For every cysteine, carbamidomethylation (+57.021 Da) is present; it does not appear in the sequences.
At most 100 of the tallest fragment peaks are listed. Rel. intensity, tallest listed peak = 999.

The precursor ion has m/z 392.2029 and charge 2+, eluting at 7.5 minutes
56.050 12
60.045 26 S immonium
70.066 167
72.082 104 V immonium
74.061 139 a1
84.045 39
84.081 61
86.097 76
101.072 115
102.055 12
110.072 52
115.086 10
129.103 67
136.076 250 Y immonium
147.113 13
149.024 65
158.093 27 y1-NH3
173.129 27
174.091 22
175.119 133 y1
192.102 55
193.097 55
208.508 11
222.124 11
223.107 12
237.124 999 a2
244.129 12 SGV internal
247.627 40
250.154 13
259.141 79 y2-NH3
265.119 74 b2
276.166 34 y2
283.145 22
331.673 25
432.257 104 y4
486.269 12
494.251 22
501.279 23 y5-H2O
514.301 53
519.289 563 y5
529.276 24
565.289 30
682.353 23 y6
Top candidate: TYSGVTR (high)
PTMs: none | Elemental formula: C33H54N10O12 | Calculated mass: 782.3923 Da | Precursor error: -1.3 ppm | Explained intensity: 70% | Cleavages seen: 5 of 6 | Source protein: Keratin, type II cytoskeletal 1 (KRT1, P04264) | Taxon: Homo sapiens | Termini: one end was not made by the enzyme

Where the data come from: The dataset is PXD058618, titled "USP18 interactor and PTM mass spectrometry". Material from Homo sapiens was analysed. Sample conditions: strain: HEK293T; material: cells (immunoprecipitate gel band); extract: anti-FLAG immunoprecipitation. Enzyme: trypsin. Mass spectrometer Q Exactive HF, fragmentation HCD.